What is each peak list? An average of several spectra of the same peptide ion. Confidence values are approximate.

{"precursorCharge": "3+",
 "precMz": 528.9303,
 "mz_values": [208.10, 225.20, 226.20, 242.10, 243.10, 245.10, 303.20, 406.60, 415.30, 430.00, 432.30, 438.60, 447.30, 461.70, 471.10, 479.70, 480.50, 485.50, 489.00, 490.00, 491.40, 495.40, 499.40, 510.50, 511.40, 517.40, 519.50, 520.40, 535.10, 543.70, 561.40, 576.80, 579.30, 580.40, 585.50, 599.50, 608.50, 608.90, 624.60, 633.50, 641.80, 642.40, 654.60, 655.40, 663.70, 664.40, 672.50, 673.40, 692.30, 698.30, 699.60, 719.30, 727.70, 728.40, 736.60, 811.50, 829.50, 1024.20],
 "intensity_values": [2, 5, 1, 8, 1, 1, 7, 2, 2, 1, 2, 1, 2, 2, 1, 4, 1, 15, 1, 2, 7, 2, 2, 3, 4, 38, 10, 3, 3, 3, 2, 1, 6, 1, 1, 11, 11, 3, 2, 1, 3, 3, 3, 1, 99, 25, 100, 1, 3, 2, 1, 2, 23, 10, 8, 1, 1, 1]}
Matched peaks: y2 +QR at 303.20, y3 +E at 432.30, y4 +F at 579.30, y5 +L at 692.30, y7 2+ +EH at 479.70, y8 2+ +Q at 543.70, y9 2+ +E at 608.50, y10 2+ +Q at 672.50, y11 2+ +Q at 736.60, y11 3+ at 491.40, b2 +IQ at 242.10, b7 2+ at 447.30, b10 2+ +LFE at 641.80, y9-H2O 2+ at 599.50, b2-NH3 at 225.20, y10-H2O 2+ or y10-NH3 2+ at 663.70, y11-H2O 2+ or y11-NH3 2+ at 727.70, y4 isotope at 580.40
Rank 1: IQQEQEHLFEQR, probability 0.99
Mods: none | Chemical formula: C68H105N21O23 | Monoisotopic mass: 1583.7692 Da | Bonds covered: 9 of 11 | Species: Schizosaccharomyces pombe | Stretches of unproven order: E6-H7, Q11-R12

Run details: The specimen is from Schizosaccharomyces pombe. Tandem mass spectra were obtained by CID. Fragment tolerance: 0.5 m/z.